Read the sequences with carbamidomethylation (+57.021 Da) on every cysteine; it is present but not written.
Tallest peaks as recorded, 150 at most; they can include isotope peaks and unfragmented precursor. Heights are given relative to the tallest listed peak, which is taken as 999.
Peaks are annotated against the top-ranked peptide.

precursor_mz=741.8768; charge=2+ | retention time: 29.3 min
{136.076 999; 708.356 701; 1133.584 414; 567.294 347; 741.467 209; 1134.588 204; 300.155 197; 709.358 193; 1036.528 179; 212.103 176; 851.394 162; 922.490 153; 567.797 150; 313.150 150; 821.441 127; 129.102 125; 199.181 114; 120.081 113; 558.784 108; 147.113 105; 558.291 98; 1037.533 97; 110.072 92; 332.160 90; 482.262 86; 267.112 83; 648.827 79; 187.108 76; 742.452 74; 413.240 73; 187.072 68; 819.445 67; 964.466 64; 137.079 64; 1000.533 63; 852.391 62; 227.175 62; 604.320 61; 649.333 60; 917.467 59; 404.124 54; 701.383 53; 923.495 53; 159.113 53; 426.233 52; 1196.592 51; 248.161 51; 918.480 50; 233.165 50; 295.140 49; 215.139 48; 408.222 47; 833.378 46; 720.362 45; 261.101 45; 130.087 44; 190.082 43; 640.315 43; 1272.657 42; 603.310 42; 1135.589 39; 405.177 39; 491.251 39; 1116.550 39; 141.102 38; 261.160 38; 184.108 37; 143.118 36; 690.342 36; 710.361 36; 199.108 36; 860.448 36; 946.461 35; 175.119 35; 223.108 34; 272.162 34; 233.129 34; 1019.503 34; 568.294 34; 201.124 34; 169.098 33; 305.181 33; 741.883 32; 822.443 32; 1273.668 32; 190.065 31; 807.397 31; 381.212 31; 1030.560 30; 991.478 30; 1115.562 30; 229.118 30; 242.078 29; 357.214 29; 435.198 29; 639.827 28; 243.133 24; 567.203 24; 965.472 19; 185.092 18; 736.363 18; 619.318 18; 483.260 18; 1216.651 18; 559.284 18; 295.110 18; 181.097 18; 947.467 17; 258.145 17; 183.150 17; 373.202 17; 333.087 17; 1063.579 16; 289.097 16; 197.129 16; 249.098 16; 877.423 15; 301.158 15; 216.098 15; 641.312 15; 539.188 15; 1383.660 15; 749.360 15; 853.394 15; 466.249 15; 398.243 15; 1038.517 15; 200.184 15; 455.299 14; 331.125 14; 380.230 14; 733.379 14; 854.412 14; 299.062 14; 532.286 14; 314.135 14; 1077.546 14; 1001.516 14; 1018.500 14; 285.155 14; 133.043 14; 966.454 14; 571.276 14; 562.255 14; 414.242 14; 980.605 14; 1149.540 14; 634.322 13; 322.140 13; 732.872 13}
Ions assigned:
- y1 +K, 147.113
- y2 +T, 248.161
- y4 +SF, 482.262
- y6 +PE, 708.356
- y7 +L, 821.441
- y8 +T, 922.490
- y9 +N, 1036.528
- y10 +P, 1133.584
- y10 2+, 567.294
- y11 2+ +Y, 648.827
- b2 +VS, 187.108
- y1-H2O, 129.102
- y1-NH3, 130.087
- y6-H2O, 690.342
- y9-NH3, 1019.503
- y10-NH3, 1116.550
- y10-H2O 2+, 558.291
- y10-NH3 2+, 558.784
- y11-H2O 2+, 639.827
- y11-NH3 2+, 640.315
- b2-H2O, 169.098
- b3-H2O, 332.160
- a2, 159.113
- precursor-H2O 2+, 732.872
- PN-CO internal, 184.108
- TL-H2O internal, 197.129
- PN internal, 212.103
- TL internal, 215.139
- NT internal, 216.098
- PNT-H2O internal, 295.140
- PNT internal, 313.150
- PES internal, 314.135
- PNTL internal, 426.233
- PESFT internal, 562.255
- imm. F, 120.081
- imm. Y, 136.076
- imm. Y isotope, 137.079
- y10-NH3 2+ isotope, 559.284
- y10 2+ isotope, 567.797
- y10 2+ 2nd isotope, 568.294
- y11 2+ isotope, 649.333
- y6 isotope, 709.358
- y6 2nd isotope, 710.361
- precursor-H2O 2+ isotope, 733.379
- y7 isotope, 822.443
- y8 isotope, 923.495
- y9 isotope, 1037.533
- y10 isotope, 1134.588
- y10 2nd isotope, 1135.589
Best match: VSYPNTLPESFTK (prob. 99%)
PTMs: none
Explained intensity: 61%
Protein: Negative elongation factor B (NELFB, Q8WX92)
Position in protein: 401-413
Organism: Homo sapiens
Order taken from the database: V1-S2, P8-E9, S10-F11

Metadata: The sample was obtained from Homo sapiens. The sample: run type: fraction series; strain: Hep3B; material: cells; health: hepatocellular carcinoma; method: Q Exactive, data-dependent LC-MS/MS; fraction: fraction 5. Tandem mass spectra were obtained by HCD.